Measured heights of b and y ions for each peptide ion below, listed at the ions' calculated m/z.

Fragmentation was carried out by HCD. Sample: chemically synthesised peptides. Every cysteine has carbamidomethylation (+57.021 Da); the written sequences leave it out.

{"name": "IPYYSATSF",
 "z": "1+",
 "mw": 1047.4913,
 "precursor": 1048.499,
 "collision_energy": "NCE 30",
 "data": [[166.086,4,"y1"],[211.144,79,"b2"],[253.118,14,"y2"],[354.166,11,"y3"],[374.207,100,"b3"],[512.235,6,"y5"],[537.271,64,"b4"],[624.303,37,"b5"],[675.298,17,"y6"],[695.340,31,"b6"],[796.388,17,"b7"],[838.362,4,"y7"],[883.420,5,"b8"],[935.415,35,"y8"]]}

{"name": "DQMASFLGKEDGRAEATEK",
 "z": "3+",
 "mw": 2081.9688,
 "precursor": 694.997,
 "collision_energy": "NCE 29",
 "data": [[147.113,10,"y1"],[244.093,93,"b2"],[276.155,3,"y2"],[375.133,25,"b3"],[377.203,2,"y3"],[431.225,41,"y8^2"],[446.170,8,"b4"],[448.240,5,"y4"],[488.738,4,"y9^2"],[553.260,2,"y10^2"],[617.307,2,"y11^2"],[645.818,29,"y12^2"],[702.360,21,"y13^2"],[775.894,24,"y14^2"],[819.410,69,"y15^2"],[854.929,86,"y16^2"],[861.442,5,"y8"],[920.449,100,"y17^2"],[968.939,6,"b18^2"],[976.469,6,"y9"],[1105.512,4,"y10"],[1222.541,9,"b11"],[1290.628,4,"y12"]]}

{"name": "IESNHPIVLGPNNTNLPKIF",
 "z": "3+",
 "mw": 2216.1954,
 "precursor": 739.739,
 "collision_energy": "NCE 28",
 "data": [[166.086,58,"y1"],[243.134,17,"b2"],[279.170,17,"y2"],[396.206,11,"b7^2"],[407.265,6,"y3"],[445.740,11,"b8^2"],[504.318,100,"y4"],[530.793,8,"y9^2"],[579.319,58,"y10^2"],[581.268,31,"b5"],[607.830,25,"y11^2"],[617.402,17,"y5"],[664.372,14,"y12^2"],[693.362,14,"b13^2"],[731.445,28,"y6"],[743.886,19,"b14^2"],[791.405,28,"b7"],[832.493,28,"y7"],[857.450,22,"b16^2"],[890.473,83,"b8"],[946.536,19,"y8"],[988.042,11,"y18^2"],[1003.557,72,"b9"],[1052.563,8,"y19^2"],[1060.579,75,"y9"],[1157.631,11,"y10"],[1214.653,17,"y11"],[1385.717,6,"b13"]]}

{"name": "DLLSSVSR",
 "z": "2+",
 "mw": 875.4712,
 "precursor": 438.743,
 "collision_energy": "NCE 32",
 "data": [[175.119,8,"y1"],[229.118,42,"b2"],[262.151,4,"y2"],[342.202,3,"b3"],[361.219,5,"y3"],[448.251,23,"y4"],[535.283,100,"y5"],[648.367,75,"y6"]]}

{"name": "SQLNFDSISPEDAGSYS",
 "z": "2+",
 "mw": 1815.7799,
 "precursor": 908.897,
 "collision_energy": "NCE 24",
 "data": [[216.098,20,"b2"],[269.113,33,"y2"],[329.182,11,"b3"],[356.145,5,"y3"],[413.167,10,"y4"],[443.225,11,"b4"],[484.204,6,"y5"],[590.293,11,"b5"],[599.231,4,"y6"],[705.320,15,"b6"],[792.352,9,"b7"],[825.326,90,"y8"],[905.436,39,"b8"],[912.358,100,"y9"],[992.468,27,"b9"],[1025.442,5,"y10"],[1112.474,6,"y11"],[1374.570,3,"y13"],[1404.628,5,"b13"]]}

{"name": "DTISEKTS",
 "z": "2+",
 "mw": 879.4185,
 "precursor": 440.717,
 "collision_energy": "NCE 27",
 "data": [[106.050,27,"y1"],[207.098,4,"y2"],[217.082,43,"b2"],[330.166,4,"b3"],[332.679,18,"y6^2"],[335.193,12,"y3"],[383.203,2,"y7^2"],[388.195,3,"b7^2"],[417.198,2,"b4"],[464.235,13,"y4"],[551.267,100,"y5"],[664.351,55,"y6"],[765.399,2,"y7"],[775.383,21,"b7"]]}

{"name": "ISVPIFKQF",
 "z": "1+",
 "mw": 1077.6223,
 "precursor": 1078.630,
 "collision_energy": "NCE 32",
 "data": [[201.123,6,"b2"],[294.145,29,"y2"],[300.192,5,"b3"],[397.245,23,"b4"],[422.240,52,"y3"],[510.329,6,"b5"],[569.308,48,"y4"],[657.397,5,"b6"],[779.445,100,"y6"],[785.492,6,"b7"],[878.513,10,"y7"],[913.551,34,"b8"],[965.545,4,"y8"]]}

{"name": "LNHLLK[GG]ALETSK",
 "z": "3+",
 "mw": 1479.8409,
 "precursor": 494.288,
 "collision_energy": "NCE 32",
 "data": [[147.113,18,"y1"],[228.134,9,"b2"],[234.145,29,"y2"],[289.163,4,"y5^2"],[324.682,2,"y6^2"],[335.193,47,"y3"],[365.193,63,"b3"],[445.751,16,"y7^2"],[452.772,5,"b7^2"],[464.235,56,"y4"],[478.277,61,"b4"],[502.293,6,"y8^2"],[509.314,2,"b8^2"],[558.835,2,"y9^2"],[577.319,75,"y5"],[591.361,50,"b5"],[627.364,23,"y10^2"],[648.356,100,"y6"],[667.875,2,"b11^2"],[684.386,28,"y11^2"],[833.499,8,"b6"],[890.494,12,"y7"],[904.536,5,"b7"],[1003.578,7,"y8"],[1116.662,5,"y9"]]}

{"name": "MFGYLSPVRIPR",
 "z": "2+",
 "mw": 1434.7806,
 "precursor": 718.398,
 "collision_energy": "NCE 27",
 "data": [[175.119,96,"y1"],[272.172,100,"y2"],[279.116,71,"b2"],[336.138,92,"b3"],[369.243,33,"y6^2"],[385.256,35,"y3"],[412.759,22,"y7^2"],[469.301,16,"y8^2"],[499.201,57,"b4"],[579.343,51,"y10^2"],[612.285,29,"b5"],[652.877,53,"y11^2"],[737.478,45,"y6"],[824.510,53,"y7"],[937.594,33,"y8"],[1051.539,37,"b9"],[1157.679,24,"y10"],[1164.623,61,"b10"],[1261.676,35,"b11"]]}